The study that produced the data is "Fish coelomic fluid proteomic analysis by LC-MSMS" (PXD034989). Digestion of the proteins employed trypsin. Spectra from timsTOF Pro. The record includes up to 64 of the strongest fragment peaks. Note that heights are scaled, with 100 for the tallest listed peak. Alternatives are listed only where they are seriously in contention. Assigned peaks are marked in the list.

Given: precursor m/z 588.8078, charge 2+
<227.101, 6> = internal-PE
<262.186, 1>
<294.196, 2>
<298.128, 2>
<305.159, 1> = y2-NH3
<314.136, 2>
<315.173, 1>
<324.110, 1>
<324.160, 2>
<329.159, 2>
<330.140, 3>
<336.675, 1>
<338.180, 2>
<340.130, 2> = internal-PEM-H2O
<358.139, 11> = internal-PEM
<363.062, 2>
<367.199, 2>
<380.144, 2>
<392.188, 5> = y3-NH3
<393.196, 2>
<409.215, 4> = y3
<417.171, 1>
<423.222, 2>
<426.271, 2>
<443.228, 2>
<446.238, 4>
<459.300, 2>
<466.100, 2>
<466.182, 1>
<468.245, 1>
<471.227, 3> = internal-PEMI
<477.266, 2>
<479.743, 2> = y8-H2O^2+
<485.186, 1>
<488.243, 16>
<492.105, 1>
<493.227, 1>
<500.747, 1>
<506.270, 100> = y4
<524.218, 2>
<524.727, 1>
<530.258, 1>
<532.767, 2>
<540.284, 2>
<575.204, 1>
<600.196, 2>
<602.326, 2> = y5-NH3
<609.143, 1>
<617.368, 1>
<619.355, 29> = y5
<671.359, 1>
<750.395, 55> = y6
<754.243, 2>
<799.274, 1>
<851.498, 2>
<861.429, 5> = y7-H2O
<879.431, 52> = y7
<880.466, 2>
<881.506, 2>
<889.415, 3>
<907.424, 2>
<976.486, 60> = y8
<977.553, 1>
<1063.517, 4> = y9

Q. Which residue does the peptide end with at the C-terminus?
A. It is arginine (R).

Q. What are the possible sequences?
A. ISPEMIPSFR (almost certain, 99%)

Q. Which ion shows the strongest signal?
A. The peak at m/z 506.270 is y4: the last 4 residues (PSFR), charge 1+.

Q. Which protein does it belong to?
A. Complement C4-B isoform X1 (c4b, A0A6P6R371, Carassius auratus), residues 511 to 520 (not unique: other genes encoding it, 7).

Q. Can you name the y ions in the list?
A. y3, y4, y5, y6, y7, y8 and y9.